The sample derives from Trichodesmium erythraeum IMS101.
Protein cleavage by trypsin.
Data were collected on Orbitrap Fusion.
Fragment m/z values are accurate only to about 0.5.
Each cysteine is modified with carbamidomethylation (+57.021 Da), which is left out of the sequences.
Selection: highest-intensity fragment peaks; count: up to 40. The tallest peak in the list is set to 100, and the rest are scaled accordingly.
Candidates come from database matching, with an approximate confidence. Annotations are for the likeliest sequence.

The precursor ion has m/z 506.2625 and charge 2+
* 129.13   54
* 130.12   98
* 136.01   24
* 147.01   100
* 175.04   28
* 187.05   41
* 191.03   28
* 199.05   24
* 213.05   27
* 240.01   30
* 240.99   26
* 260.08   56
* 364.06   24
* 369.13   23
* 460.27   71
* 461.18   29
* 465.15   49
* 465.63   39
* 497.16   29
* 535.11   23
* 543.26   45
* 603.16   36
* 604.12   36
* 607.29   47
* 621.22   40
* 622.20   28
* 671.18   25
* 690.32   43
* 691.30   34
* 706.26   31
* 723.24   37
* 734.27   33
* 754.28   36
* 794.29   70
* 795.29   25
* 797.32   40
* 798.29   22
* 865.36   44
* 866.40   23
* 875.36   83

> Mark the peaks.
147.01 [y1] | 260.08 [y2] | 460.27 [y4] | 607.29 [y5] | 754.28 [y6] | 865.36 [b7] | 129.13 [y1-18] | 240.01 [b2-18] | 535.11 [b4-17] | 734.27 [b6-18] | 497.16 [prec-18^2] | 461.18 [y4+i]

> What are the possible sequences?
QEFM(ox)SLIK (0.99)

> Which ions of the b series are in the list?
b7.

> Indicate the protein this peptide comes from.
GTP cyclohydrolase 1 (folE, Q10VY5), residues 199 to 206.

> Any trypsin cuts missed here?
None were missed.